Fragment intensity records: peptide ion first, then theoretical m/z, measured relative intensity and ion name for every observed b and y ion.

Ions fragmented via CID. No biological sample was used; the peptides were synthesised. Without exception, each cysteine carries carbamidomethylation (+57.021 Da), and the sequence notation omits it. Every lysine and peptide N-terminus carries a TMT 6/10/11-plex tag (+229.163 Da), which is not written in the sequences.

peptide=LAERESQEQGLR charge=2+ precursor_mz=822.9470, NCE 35
- 343.254 | 226 (b1);
- 345.224 | 64 (y3);
- 414.291 | 193 (b2);
- 473.283 | 870 (y4);
- 473.733 | 226 (y8++);
- 543.334 | 548 (b3);
- 551.784 | 226 (y9++);
- 586.809 | 193 (b8++);
- 602.326 | 97 (y5);
- 616.305 | 32 (y10++);
- 650.838 | 161 (b9++);
- 651.823 | 129 (y11++);
- 679.349 | 580 (b10++);
- 699.435 | 226 (b4);
- 730.384 | 64 (y6);
- 735.891 | 999 (b11++);
- 817.416 | 161 (y7);
- 828.478 | 97 (b5);
- 915.510 | 64 (b6);
- 946.459 | 387 (y8);
- 1043.568 | 161 (b7);
- 1102.560 | 193 (y9);
- 1172.611 | 838 (b8);
- 1300.669 | 97 (b9);
- 1302.640 | 64 (y11);
- 1357.691 | 97 (b10);
- 1470.775 | 354 (b11)

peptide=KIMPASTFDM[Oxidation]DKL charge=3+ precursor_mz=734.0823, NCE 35
- 350.760 | 222 (b2++);
- 416.280 | 999 (b3++);
- 489.360 | 666 (y2);
- 500.325 | 333 (b5++);
- 543.841 | 333 (b6++);
- 587.428 | 111 (b1);
- 594.365 | 555 (b7++);
- 604.387 | 333 (y3);
- 667.899 | 666 (b8++);
- 685.347 | 222 (y10++);
- 700.512 | 444 (b2);
- 725.412 | 444 (b9++);
- 751.422 | 333 (y4);
- 798.930 | 111 (b10++);
- 831.553 | 333 (b3);
- 856.444 | 777 (b11++);
- 866.449 | 333 (y5);
- 1013.518 | 222 (y6);
- 1369.687 | 222 (y10)

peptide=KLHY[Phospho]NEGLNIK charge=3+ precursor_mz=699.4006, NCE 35
- 245.184 | 10 (y2++);
- 294.218 | 70 (b1++);
- 302.205 | 30 (y3++);
- 350.760 | 160 (b2++);
- 358.747 | 60 (y4++);
- 376.276 | 709 (y1);
- 387.258 | 30 (y5++);
- 419.289 | 420 (b3++);
- 451.779 | 30 (y6++);
- 489.360 | 340 (y2);
- 508.801 | 150 (y7++);
- 540.804 | 340 (b4++);
- 587.428 | 330 (b1);
- 597.826 | 519 (b5++);
- 603.403 | 609 (y3);
- 630.315 | 60 (y8++);
- 662.347 | 999 (b6++);
- 690.857 | 999 (b7++);
- 716.487 | 180 (y4);
- 747.400 | 460 (b8++);
- 755.387 | 210 (y10++);
- 773.508 | 679 (y5);
- 804.421 | 639 (b9++);
- 837.571 | 130 (b3);
- 860.963 | 539 (b10++);
- 902.551 | 150 (y6);
- 1016.594 | 160 (y7);
- 1080.601 | 40 (b4);
- 1194.644 | 10 (b5);
- 1259.623 | 90 (y8);
- 1380.708 | 20 (b7);
- 1396.682 | 60 (y9);
- 1509.766 | 20 (y10)

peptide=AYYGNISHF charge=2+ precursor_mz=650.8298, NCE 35
- 301.207 | 40 (b1);
- 303.145 | 300 (y2);
- 337.666 | 30 (y6++);
- 390.177 | 190 (y3);
- 464.271 | 70 (b2);
- 500.730 | 50 (y8++);
- 503.261 | 40 (y4);
- 568.290 | 270 (b8++);
- 617.304 | 30 (y5);
- 627.334 | 190 (b3);
- 674.326 | 20 (y6);
- 684.355 | 50 (b4);
- 798.398 | 370 (b5);
- 837.389 | 30 (y7);
- 911.482 | 639 (b6);
- 998.514 | 999 (b7);
- 1000.452 | 160 (y8)

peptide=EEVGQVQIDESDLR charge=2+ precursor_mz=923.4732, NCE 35
- 288.203 | 539 (y2);
- 359.213 | 160 (b1);
- 403.230 | 10 (y3);
- 488.255 | 460 (b2);
- 490.262 | 110 (y4);
- 587.324 | 270 (b3);
- 601.804 | 50 (y10++);
- 619.305 | 699 (y5);
- 644.345 | 140 (b4);
- 734.332 | 180 (y6);
- 744.370 | 100 (y13++);
- 772.404 | 490 (b5);
- 847.416 | 120 (y7);
- 871.472 | 460 (b6);
- 975.474 | 190 (y8);
- 999.531 | 350 (b7);
- 1074.543 | 210 (y9);
- 1112.615 | 260 (b8);
- 1202.601 | 60 (y10);
- 1227.642 | 969 (b9);
- 1259.623 | 420 (y11);
- 1356.684 | 190 (b10);
- 1358.691 | 250 (y12);
- 1443.716 | 30 (b11);
- 1487.734 | 120 (y13);
- 1558.743 | 999 (b12);
- 1671.828 | 80 (b13)